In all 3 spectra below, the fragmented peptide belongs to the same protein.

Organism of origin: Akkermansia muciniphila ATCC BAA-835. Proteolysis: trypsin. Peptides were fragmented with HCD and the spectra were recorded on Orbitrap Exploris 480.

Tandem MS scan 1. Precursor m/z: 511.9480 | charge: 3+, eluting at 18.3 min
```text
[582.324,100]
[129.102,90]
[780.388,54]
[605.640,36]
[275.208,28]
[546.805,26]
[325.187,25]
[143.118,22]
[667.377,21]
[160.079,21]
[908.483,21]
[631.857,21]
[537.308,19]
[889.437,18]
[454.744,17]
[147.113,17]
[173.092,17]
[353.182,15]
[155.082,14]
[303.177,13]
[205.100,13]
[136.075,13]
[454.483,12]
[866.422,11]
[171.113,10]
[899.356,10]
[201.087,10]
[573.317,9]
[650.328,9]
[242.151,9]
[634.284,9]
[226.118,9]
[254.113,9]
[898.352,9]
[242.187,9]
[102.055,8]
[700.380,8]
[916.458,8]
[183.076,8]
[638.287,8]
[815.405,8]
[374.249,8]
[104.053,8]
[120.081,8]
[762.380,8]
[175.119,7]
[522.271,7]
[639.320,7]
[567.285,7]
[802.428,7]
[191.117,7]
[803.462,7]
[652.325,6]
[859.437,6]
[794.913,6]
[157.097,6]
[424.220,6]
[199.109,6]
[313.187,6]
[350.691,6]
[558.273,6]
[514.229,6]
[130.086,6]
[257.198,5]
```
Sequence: EAAVAALKGADFDKK (prob. 0.99)
Matched peaks:
102.055,a1
120.081,imm(F)
129.102,y1-H2O
130.086,y1-NH3
143.118,int. AV-CO
147.113,y1
171.113,int. AV
173.092,a2
183.076,b2-H2O
201.087,b2
242.151,int. AAV
242.187,int. LK
254.113,b3-H2O
257.198,y2-H2O
275.208,y2
313.187,int. AAVA
353.182,b4-H2O
424.220,b5-H2O
454.744,y8^2
537.308,y4
546.805,y10^2
573.317,y11-H2O^2
582.324,y11^2
631.857,y12^2
652.325,y5
667.377,y13^2
762.380,y7-H2O
780.388,y7
908.483,y8

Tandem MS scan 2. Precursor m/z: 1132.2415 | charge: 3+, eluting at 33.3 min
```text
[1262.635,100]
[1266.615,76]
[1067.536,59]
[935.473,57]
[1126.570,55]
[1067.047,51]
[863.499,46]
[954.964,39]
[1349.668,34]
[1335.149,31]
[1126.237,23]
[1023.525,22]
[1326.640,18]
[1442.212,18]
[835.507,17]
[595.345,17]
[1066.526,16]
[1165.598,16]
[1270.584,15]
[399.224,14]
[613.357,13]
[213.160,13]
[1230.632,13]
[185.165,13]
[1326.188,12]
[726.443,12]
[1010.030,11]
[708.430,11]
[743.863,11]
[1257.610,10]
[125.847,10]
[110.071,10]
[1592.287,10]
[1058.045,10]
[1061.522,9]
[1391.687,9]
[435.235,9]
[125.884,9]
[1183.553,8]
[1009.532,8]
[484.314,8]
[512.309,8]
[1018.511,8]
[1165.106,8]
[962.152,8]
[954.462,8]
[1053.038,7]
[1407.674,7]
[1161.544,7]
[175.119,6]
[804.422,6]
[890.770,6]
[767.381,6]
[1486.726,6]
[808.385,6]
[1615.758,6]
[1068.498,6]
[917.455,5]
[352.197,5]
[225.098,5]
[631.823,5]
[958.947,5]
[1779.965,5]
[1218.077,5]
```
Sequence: LVEGITLHPIYNKWDEHSPVMPAGQFPYR (prob. 0.99)
Matched peaks:
110.071,imm(H)
175.119,y1
185.165,a2
213.160,b2
225.098,int. HS
352.197,int. TLH
399.224,b4
435.235,y3
484.314,a5
512.309,b5
595.345,b6-H2O
613.357,b6
631.823,y11^2
708.430,b7-H2O
726.443,b7
743.863,y13^2
767.381,y6
808.385,y14^2
835.507,a8
863.499,b8
935.473,y8
958.947,y16^2
1018.511,y26^3
1023.525,b17^2
1058.045,b18-H2O^2
1061.522,y27^3
1066.526,y9
1067.047,b18^2
1126.237,precursor-H2O^3
1126.570,precursor-NH3^3
1161.544,y19^2
1165.106,b20^2
1165.598,y10
1218.077,y20^2
1230.632,b21^2
1257.610,y21-H2O^2
1262.635,y11
1266.615,y21^2
1326.640,y22-NH3^2
1335.149,y22^2
1349.668,y12
1391.687,y23^2
1442.212,y24^2
1486.726,y13
1615.758,y14
1779.965,b15

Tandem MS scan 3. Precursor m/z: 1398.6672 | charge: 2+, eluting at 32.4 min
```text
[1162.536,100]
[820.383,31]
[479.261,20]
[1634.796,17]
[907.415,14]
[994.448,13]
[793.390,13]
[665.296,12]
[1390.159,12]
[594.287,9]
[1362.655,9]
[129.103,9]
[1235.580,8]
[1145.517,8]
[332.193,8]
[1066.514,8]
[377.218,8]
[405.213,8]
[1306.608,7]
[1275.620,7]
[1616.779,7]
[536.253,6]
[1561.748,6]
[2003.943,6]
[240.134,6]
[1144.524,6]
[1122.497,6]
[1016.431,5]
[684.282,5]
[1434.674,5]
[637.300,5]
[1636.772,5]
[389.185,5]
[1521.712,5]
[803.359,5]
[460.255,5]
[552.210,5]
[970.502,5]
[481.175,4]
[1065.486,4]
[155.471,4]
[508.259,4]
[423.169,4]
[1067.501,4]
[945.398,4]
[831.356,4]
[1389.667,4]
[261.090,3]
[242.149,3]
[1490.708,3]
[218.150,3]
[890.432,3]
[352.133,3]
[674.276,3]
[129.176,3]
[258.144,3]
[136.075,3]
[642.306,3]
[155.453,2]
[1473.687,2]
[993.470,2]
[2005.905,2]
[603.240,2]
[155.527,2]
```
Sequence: ALGYMEKPCEIAQSIPASSPEDFNAK (prob. 0.99)
Matched peaks:
129.103,y1-H2O
136.075,imm(Y)
218.150,y2
240.134,int. EK-H2O
242.149,b3
258.144,int. EK
261.090,int. ME
332.193,y3
352.133,int. GYM
377.218,a4
389.185,int. MEK
405.213,b4
479.261,y4
481.175,int. GYME
508.259,a5
536.253,b5
594.287,y5
603.240,int. PEDFN
637.300,a6
665.296,b6
674.276,int. PEDFNA
793.390,b7
803.359,y7-NH3
820.383,y7
907.415,y8
994.448,y9
1065.486,y10
1066.514,y20^2
1122.497,b10
1144.524,y11-H2O
1145.517,y11-NH3
1162.536,y11
1235.580,b11
1275.620,y12
1306.608,b12
1362.655,y13
1389.667,precursor-H2O^2
1390.159,precursor-NH3^2
1434.674,b13
1473.687,y14-NH3
1490.708,y14
1521.712,b14
1561.748,y15
1616.779,b15-H2O
1634.796,b15
2003.943,y19

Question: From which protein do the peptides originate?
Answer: Methylmalonyl-CoA mutase (Amuc_1984, B2UNS9).

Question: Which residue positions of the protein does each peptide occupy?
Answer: EAAVAALKGADFDKK (27-41), LVEGITLHPIYNKWDEHSPVMPAGQFPYR (46-74), ALGYMEKPCEIAQSIPASSPEDFNAK (79-104).

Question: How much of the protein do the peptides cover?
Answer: That is 70 of 684 residues, so 10%.